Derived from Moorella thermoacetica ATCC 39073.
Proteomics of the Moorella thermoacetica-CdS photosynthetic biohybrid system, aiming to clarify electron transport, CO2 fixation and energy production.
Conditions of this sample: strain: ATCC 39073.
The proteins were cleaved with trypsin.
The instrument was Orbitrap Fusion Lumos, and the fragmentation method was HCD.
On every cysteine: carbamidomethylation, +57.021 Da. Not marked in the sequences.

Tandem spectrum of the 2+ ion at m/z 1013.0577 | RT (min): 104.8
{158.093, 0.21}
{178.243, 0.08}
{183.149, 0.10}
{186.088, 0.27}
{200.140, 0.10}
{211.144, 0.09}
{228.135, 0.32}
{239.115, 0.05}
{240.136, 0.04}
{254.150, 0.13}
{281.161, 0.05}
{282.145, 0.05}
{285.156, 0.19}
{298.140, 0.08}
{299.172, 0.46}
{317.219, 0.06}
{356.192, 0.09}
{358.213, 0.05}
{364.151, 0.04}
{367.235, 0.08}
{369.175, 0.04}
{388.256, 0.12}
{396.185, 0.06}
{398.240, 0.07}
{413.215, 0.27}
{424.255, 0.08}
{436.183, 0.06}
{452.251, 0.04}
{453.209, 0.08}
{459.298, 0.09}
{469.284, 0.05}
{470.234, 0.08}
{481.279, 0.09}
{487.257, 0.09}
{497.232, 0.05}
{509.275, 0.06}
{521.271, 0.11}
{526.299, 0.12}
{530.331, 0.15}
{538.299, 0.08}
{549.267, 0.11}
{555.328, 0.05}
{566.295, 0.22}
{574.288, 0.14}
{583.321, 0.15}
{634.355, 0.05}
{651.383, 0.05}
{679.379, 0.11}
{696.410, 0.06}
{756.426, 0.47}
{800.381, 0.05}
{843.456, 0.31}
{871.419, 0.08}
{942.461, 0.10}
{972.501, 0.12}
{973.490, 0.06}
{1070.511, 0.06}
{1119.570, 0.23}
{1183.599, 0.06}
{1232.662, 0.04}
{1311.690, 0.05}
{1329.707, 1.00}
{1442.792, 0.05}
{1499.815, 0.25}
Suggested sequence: NAINIGLPIFESPEAAAGIK
Confidence: 99%
Runners-up: n/a
Modified residues: none; Monoisotopic mass: 2024.0942 Da; Error: +3.3 ppm; Intensity explained: 78%; Source protein: 3-isopropylmalate dehydratase small subunit (leuD, Q2RG99); Location: 94-113
Assignments: a2 at 158.093, LP-CO internal at 183.149, b2 at 186.088, IN-CO internal at 200.140, LP internal at 211.144, IN internal at 228.135, b3-H2O at 281.161, b3-NH3 at 282.145, NIG internal at 285.156, PEA internal at 298.140, b3 at 299.172, y3 at 317.219, PIF internal at 358.213, FES internal at 364.151, PEAA internal at 369.175, y4 at 388.256, b4-NH3 at 396.185, INIG internal at 398.240, b4 at 413.215, y5 at 459.298, PIFE internal at 487.257, b5-NH3 at 509.275, b5 at 526.299, y6 at 530.331, a6 at 555.328, b6-NH3 at 566.295, PIFES internal at 574.288, b6 at 583.321, b7-NH3 at 679.379, b7 at 696.410, y8 at 756.426, y9 at 843.456, y10 at 972.501, y11 at 1119.570, y12 at 1232.662, y13-H2O at 1311.690, y13 at 1329.707, y14 at 1442.792, y15 at 1499.815